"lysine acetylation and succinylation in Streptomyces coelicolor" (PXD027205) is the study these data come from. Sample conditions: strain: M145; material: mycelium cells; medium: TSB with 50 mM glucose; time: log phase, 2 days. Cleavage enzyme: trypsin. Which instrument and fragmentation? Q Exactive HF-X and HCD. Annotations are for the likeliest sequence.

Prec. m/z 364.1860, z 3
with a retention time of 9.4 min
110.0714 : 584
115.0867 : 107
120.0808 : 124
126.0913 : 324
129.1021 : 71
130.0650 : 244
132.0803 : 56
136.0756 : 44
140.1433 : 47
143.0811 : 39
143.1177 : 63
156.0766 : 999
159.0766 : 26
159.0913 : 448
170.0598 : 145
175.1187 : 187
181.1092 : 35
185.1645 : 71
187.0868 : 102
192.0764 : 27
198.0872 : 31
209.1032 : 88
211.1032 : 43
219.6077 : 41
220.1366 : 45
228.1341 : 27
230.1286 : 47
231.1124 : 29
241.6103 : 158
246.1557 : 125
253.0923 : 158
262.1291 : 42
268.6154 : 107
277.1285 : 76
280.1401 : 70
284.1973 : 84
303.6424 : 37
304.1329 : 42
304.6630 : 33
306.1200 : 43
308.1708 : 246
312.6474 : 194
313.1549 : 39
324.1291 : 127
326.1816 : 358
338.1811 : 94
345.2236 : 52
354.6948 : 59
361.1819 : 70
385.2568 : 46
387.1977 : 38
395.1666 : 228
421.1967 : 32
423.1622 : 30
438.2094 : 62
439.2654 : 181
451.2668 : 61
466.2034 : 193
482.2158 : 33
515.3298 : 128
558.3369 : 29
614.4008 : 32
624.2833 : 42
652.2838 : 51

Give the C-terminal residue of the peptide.
Histidine [H].

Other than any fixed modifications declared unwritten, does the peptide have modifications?
Yes, list acetylation on K8.

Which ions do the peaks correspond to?
156.0766 is y1, 326.1816 is y2, 439.2654 is y3, 220.1366 is y3(2+), 143.0811 is b2, 280.1401 is b3, 395.1666 is b4, 198.0872 is b4(2+), 466.2034 is b5, 652.2838 is b6, 308.1708 is y2-H2O, 304.6630 is y4-NH3(2+), 262.1291 is b3-H2O, 115.0867 is a2, 438.2094 is a5, 624.2833 is a6, 181.1092 is int AH-CO, 209.1032 is int AH, 253.0923 is int HD, 284.1973 is int LK[Acetyl], 324.1291 is int AHD, 110.0714 is H immonium, 126.0913 is K(ac)-NH3 immonium, 143.1177 is K(ac) immonium, 159.0913 is W immonium

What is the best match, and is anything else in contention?
AAHDAWLK[Acetyl]H 0.99

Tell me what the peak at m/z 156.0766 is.
m/z 156.0766 corresponds to y1, i.e. the last residue (H), charge 1+.